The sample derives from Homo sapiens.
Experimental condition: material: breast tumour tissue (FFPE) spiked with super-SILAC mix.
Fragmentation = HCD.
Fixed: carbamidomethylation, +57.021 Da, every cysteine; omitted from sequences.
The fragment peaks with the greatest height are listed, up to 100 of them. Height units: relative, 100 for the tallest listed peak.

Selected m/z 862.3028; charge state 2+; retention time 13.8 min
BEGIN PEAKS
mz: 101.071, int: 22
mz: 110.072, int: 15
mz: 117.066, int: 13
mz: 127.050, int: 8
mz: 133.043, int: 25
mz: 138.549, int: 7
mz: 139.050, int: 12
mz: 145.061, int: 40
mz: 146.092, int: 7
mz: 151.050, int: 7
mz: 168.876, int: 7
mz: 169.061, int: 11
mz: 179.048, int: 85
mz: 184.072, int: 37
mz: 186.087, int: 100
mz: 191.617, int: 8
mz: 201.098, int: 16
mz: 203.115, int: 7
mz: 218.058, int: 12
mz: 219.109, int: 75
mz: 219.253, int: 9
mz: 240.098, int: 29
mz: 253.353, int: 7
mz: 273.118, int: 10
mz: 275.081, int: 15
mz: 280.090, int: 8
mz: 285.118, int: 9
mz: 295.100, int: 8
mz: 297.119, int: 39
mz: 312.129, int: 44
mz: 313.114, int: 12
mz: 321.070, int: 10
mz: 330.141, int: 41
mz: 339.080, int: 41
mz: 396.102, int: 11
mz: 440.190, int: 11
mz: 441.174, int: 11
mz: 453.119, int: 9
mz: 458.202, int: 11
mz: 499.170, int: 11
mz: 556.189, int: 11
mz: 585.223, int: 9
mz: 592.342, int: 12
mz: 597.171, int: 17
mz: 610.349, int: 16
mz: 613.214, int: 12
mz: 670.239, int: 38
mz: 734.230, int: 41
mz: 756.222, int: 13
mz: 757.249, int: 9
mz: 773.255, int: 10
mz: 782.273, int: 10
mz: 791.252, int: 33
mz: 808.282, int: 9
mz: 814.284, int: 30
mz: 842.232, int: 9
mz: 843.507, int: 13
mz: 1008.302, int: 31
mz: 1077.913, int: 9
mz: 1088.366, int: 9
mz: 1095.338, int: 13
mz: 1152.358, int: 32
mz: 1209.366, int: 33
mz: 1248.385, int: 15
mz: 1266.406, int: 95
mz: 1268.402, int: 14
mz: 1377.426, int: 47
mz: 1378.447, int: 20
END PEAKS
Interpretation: GSGQQGGGSGCGHGSGGCC
Match confidence: firm, 99%
PTMs: only the fixed ones; Explained intensity: 65%; Bonds covered: 14 of 18; Taxon: Homo sapiens; Precursor neutral mass: 1722.591 Da
Marked peaks: {"101.071": "imm. Q", "110.072": "imm. H", "117.066": "a2", "127.050": "b2-H2O", "133.043": "imm. C(cam)", "145.061": "b2", "179.048": "y1", "184.072": "b3-H2O", "186.087": "internal GQ", "218.058": "internal GC", "273.118": "internal SGQ", "275.081": "internal GCG", "312.129": "b4-H2O", "313.114": "b4-NH3", "321.070": "y2-H2O", "330.141": "b4", "339.080": "y2", "396.102": "y3", "440.190": "b5-H2O", "441.174": "b5-NH3", "453.119": "y4", "458.202": "b5", "597.171": "y6", "734.230": "y7", "773.255": "y8-H2O", "791.252": "y8", "1008.302": "y10", "1095.338": "y11", "1152.358": "y12", "1209.366": "y13", "1248.385": "y14-H2O", "1266.406": "y14", "1377.426": "y15-NH3"}